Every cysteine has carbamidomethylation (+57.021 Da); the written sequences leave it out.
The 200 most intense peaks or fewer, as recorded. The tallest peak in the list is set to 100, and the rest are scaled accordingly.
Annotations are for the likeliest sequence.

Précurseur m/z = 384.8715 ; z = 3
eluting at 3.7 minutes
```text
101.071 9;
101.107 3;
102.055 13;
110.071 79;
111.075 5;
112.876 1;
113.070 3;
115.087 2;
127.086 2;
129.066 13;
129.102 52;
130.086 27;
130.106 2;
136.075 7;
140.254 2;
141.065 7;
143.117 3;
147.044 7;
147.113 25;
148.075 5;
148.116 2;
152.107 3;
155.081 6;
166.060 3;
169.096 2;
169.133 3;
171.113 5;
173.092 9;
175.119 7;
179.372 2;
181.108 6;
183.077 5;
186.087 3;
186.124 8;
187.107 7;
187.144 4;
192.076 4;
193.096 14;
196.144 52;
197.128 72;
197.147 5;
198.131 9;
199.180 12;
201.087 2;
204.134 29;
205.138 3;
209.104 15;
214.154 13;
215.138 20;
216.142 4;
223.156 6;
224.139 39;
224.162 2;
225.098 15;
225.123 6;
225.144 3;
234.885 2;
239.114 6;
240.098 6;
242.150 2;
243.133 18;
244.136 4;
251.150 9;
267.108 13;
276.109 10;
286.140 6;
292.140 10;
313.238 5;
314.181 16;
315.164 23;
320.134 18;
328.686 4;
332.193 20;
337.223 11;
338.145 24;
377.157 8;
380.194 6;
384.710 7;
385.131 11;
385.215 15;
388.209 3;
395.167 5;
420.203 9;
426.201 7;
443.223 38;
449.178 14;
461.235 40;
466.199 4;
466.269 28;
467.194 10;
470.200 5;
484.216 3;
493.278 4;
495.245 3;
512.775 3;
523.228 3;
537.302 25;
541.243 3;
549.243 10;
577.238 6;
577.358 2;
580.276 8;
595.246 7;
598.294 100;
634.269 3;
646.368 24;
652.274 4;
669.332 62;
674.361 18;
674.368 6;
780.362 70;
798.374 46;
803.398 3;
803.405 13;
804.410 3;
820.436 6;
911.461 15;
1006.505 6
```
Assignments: y1+ (147.113); y2+ (204.134); y3+ (332.193); y4+ (461.235); y5+ (598.294); y6+ (669.332); y7+ (798.374); y8+ (911.461); y9++ (512.775); b2+ (242.150); y1-H2O+ (129.102); y1-NH3+ (130.086); y2-H2O+ (186.124); y2-NH3+ (187.107); y3-H2O+ (314.181); y3-NH3+ (315.164); y4-H2O+ (443.223); y7-H2O+ (780.362); b2-H2O+ (224.139); b2-NH3+ (225.123); b3-H2O+ (337.223); b4-H2O+ (466.269); b5-H2O+ (537.302); b6-H2O+ (674.361); b7-H2O+ (803.405); a1+ (101.071); a2+ (214.154); EA-CO internal (173.092); AH-CO internal (181.108); EA-H2O internal (183.077); QG internal (186.087); EA internal (201.087); AH internal (209.104); IE-CO internal (215.138); HE-CO internal (239.114); IE internal (243.133); HE internal (267.108); EAH-H2O internal (320.134); EAH internal (338.145); HEQ-H2O internal (377.157); HEQ internal (395.167); Imm-K (101.107); Imm-E (102.055); Imm-H (110.071); Imm-H iso1 (111.075); y1-H2O+ iso1 (130.106); y1+ iso1 (148.116); y2+ iso1 (205.138); IE-CO internal iso1 (216.142); IE internal iso1 (244.136); b7-H2O+ iso1 (804.410)
Candidate sequences:
1. QLIEAHEQGK	near certain
Elemental formula: C49H81N15O17
Monoisotopic mass: 1151.5935 Da
Bonds covered: 9 of 9
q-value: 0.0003
Neutral mass: 1151.593 Da
Order taken from the database: none

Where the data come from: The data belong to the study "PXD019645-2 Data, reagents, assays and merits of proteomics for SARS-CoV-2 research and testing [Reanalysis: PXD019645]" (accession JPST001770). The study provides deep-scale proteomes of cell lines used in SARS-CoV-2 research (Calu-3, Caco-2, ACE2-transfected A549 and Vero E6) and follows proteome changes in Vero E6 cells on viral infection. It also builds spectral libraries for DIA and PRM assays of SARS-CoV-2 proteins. The sample was digested using trypsin. MS used: Orbitrap Fusion Lumos.